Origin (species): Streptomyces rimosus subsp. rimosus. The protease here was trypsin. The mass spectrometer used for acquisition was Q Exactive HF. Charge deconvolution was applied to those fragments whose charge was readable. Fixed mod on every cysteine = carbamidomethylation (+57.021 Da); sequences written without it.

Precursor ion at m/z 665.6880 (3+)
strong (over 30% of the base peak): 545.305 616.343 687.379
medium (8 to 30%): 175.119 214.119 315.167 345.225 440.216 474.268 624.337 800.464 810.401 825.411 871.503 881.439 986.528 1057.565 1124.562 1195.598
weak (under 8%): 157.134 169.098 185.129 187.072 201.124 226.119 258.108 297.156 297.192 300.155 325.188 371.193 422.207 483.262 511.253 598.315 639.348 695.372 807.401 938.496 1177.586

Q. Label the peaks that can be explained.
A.
ion	m/z
internal AL-28	157.134
internal PA	169.098
y1	175.119
internal AL	185.129
internal DA	187.072
internal VT	201.124
b3	214.119
internal PAG	226.119
internal ADA	258.108
b4-18	297.156
internal DAL	300.155
b4	315.167
internal PAGV	325.188
y3	345.225
internal DALA	371.193
internal PAGVD	440.216
y4	474.268
b6	483.262
internal PAGVDA	511.253
y5	545.305
y6	616.343
b8	639.348
y7	687.379
y8	800.464
b10-18	807.401
b10	825.411
y9	871.503
b11	938.496
y10	986.528
y11	1057.565
b13	1124.562
b14-18	1177.586
b14	1195.598

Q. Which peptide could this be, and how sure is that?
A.
  GGVTPAGVDALADAIAAAEGLR - very strong

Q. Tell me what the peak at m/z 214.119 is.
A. Ion b3 is the peak at m/z 214.119: the first 3 residues (GGV), charge 1+.

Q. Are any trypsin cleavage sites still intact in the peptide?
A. Missed sites: 0.